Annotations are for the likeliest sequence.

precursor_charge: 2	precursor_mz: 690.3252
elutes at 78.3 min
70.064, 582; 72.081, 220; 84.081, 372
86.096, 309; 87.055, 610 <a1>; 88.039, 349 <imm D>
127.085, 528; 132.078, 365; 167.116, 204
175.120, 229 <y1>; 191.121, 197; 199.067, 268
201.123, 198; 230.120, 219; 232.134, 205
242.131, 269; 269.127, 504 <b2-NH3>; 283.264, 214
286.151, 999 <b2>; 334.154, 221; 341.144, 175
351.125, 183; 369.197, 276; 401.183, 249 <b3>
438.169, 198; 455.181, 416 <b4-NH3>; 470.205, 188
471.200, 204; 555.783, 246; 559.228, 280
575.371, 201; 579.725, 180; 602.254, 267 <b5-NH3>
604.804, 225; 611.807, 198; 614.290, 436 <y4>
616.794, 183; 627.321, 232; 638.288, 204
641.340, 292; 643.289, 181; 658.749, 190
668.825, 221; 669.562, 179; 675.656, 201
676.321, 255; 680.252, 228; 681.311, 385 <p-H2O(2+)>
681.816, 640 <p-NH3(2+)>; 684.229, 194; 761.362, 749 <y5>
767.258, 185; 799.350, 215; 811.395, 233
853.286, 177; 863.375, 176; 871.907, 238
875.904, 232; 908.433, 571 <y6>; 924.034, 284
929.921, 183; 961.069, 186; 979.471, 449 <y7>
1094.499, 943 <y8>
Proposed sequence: NK(carb)DAFFEFYR
Match confidence: 0.80
Close rivals: (carb)-NKDAFFEFYR, probability 0.10
The site of the modification is ambiguous.
Protein match: Nucleotide pyrophosphatase (HFX_0702, I3R2G5)
Residues: 226-235
Taxon: Haloferax mediterranei

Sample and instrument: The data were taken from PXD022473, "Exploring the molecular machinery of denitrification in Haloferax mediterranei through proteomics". Taxonomy: Haloferax mediterranei ATCC 33500. Sample conditions: strain: R-4 (ATCC 33500); material: membrane fraction (detergent micelles); genotype: wild type; treatment: anaerobic with 50 mM nitrate (denitrifying); time: 6 days anaerobic incubation; medium: 20% salt water with 0.5% yeast extract; extract: Triton X-100 solubilised membrane proteins; method: reversed-phase peptide LC, positive ESI QTOF, Auto MS/MS. Peptides were produced with trypsin as the protease. Fragmentation was done with CID.